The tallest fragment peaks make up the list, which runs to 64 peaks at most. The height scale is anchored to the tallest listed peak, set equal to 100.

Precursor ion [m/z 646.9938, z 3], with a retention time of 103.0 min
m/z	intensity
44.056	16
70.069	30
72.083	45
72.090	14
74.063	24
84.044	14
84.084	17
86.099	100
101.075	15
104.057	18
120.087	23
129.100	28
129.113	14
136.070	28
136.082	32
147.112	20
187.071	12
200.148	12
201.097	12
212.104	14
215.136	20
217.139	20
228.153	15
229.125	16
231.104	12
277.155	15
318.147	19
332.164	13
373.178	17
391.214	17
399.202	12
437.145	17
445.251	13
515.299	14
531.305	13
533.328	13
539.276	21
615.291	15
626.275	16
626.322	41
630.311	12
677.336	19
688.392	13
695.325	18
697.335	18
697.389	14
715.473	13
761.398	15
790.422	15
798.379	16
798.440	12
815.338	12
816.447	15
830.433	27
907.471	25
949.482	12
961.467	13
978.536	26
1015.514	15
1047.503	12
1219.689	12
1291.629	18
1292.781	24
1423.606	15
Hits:
- DLDIHTIVAYTASGYTAK [99%]
Calculated mass: 1937.9735 Da
Mass error: -7.2 ppm
Bond coverage: 10 of 17
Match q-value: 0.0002
From protein: Pyruvate kinase (Lreu_0751, A5VJJ1)
Species: Limosilactobacillus reuteri
Observed mass: 1937.960 Da
Residues the ladder does not order: D1-L2, I4-T6, I7-V8, G14-A17
What each peak is: y_1 (147.112) | y_1++ (74.063) | y_5 (539.276) | y_6 (626.322) | y_7 (697.335) | y_8 (798.379) | y_9 (961.467) | y_15++ (798.440) | b_2 (229.125) | b_6 (695.325) | b_8 (907.471) | b_9 (978.536) | y_1-H2O (129.100) | b_6-H2O (677.336) | b_7-H2O (790.422) | b_8-H2O++ (445.251) | immonium V (72.083) | immonium K-NH3 (84.084) | immonium L/I (86.099)

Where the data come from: Recorded for this sample: organism: Lactobacillus reuteri; strain: ATCC 23272; material: cell pellet; time: 60 h growth; medium: MRS broth, anaerobic. Digest: trypsin. MS used: TripleTOF 5600.